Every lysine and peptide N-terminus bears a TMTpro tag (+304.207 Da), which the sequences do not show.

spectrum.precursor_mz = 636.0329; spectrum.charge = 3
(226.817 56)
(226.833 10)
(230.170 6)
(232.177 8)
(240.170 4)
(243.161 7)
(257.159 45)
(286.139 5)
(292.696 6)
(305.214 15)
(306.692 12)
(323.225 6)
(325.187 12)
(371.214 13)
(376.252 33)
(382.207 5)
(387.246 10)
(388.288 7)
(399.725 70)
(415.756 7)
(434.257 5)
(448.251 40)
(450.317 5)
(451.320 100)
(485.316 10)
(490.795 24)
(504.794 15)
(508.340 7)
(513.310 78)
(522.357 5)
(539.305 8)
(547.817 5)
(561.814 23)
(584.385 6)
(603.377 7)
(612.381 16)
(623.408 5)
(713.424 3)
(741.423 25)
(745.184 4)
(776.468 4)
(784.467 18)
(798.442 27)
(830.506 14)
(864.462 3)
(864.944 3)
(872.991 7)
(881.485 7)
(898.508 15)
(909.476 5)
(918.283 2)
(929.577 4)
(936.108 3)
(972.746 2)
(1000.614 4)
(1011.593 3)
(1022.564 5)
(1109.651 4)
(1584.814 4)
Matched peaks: 451.320 y1+ +K; 784.467 y3+ +FW; 898.508 y4+ +N; 1011.593 y5+ +L; 376.252 b1+ +A; 513.310 b2+ +H; 257.159 b2++; 612.381 b3+ +V; 306.692 b3++; 741.423 b4+ +E; 371.214 b4++; 798.442 b5+ +G; 399.725 b5++; 448.251 b6++ +P; 504.794 b7++ +L; 561.814 b8++ +N; 881.485 y4-NH3+; 485.316 a2+; 584.385 a3+; 713.424 a4+; 286.139 int(VEG); 325.187 int(PLN); 382.207 int(GPLN); 305.214 whole tag
Peptide candidates:
1. AHVEGPLNFWK (0.99)
Modified residues: only the fixed ones | Formula: C78[13C]14H138N18[15N]4O21 | Share of listed intensity explained: 69% | Taxon: Bdellovibrio bacteriovorus | Precursor neutral mass: 1905.077 Da | Residues the ladder does not order: F9-W10

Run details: Taxonomy: Bdellovibrio bacteriovorus HD100. The sample: strain: HD100 and K-12 MG1655; material: cell pellet; genotype: wild type; medium: Ca/HEPES buffer. Proteins were digested with trypsin. Data were collected on Orbitrap Fusion Lumos.